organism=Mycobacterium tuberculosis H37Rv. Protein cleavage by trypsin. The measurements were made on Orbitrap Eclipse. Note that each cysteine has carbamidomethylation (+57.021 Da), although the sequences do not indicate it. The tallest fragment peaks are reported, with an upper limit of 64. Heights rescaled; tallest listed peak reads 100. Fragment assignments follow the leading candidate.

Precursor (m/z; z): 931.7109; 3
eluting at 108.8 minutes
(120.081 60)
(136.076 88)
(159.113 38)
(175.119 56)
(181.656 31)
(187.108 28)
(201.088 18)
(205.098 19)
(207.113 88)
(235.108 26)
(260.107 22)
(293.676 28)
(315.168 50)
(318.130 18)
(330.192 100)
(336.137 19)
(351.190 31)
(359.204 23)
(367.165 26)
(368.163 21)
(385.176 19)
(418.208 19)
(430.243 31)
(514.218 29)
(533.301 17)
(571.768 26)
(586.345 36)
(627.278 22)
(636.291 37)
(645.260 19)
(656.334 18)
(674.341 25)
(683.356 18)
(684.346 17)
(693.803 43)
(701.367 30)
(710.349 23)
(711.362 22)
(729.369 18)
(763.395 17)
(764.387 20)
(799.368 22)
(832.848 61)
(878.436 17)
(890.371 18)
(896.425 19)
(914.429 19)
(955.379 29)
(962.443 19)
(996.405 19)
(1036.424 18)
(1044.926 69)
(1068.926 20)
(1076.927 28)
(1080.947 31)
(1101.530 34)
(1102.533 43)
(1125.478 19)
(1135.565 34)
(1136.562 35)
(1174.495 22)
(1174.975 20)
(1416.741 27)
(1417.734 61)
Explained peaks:
175.119  y1 +R
359.204  y3 +PS
430.243  y4 +A
586.345  y5 +R
293.676  y5++
701.367  y6 +D
351.190  y6++
571.768  y9++ +YYD
636.291  y10++ +E
693.803  y11++ +D
832.848  y13++ +YD
890.371  y14++ +D
1076.927  y17++ +PM[Oxidation]E
235.108  b2 +AY
683.356  y6-H2O
684.346  y6-NH3
799.368  y7-NH3
962.443  y8-NH3
627.278  y10-H2O++
1044.926  y17-CH4SO++
996.405  b9-H2O
207.113  a2
205.098  internal FG
260.107  internal GMA
336.137  internal FGM
368.163  internal YFG
120.081  Imm-F
136.076  Imm-Y
Rank 1: AYFGMAPM[Oxidation]EDYDDEYYDDRAPSR (60%) or AYFGM[Oxidation]APMEDYDDEYYDDRAPSR (35%)
From protein: Cell division protein SepF (sepF, P9WGJ5)
Residues: 9-31